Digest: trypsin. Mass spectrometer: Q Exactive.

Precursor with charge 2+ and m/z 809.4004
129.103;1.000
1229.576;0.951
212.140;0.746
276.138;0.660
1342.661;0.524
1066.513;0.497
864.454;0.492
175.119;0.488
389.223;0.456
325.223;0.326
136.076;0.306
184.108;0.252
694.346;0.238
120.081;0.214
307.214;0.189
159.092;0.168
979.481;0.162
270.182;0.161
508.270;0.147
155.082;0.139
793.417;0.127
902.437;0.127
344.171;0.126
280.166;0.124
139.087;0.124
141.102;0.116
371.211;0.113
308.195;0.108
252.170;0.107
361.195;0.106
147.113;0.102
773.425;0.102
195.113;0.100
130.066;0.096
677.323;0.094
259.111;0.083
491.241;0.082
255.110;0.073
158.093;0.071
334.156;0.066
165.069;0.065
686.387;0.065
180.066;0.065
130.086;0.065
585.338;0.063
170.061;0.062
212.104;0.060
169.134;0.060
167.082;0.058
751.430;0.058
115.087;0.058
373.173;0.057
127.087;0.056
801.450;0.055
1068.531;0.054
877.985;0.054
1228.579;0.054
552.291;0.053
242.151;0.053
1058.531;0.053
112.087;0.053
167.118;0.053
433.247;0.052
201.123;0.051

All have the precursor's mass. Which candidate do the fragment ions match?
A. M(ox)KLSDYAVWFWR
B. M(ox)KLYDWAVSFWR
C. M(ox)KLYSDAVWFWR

C fits best. Looking at matched b and y ions, we get 10 for A, 9 for B and 12 for C.

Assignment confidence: 99%
Interpreted peaks: [(1229.576, "y9"), (212.140, "b2-64"), (276.138, "b2"), (1342.661, "y10"), (1066.513, "y8"), (864.454, "y6"), (175.119, "y1"), (389.223, "b3"), (325.223, "b3-64"), (136.076, "imm Y"), (694.346, "y4"), (120.081, "imm F"), (159.092, "imm W"), (979.481, "y7"), (508.270, "y3"), (793.417, "y5"), (344.171, "y2-17"), (371.211, "b3-18"), (677.323, "y4-17"), (259.111, "b2-17"), (491.241, "y3-17"), (158.093, "y1-17"), (334.156, "int WF"), (373.173, "int SDAV"), (552.291, "b4"), (112.087, "imm R-17")]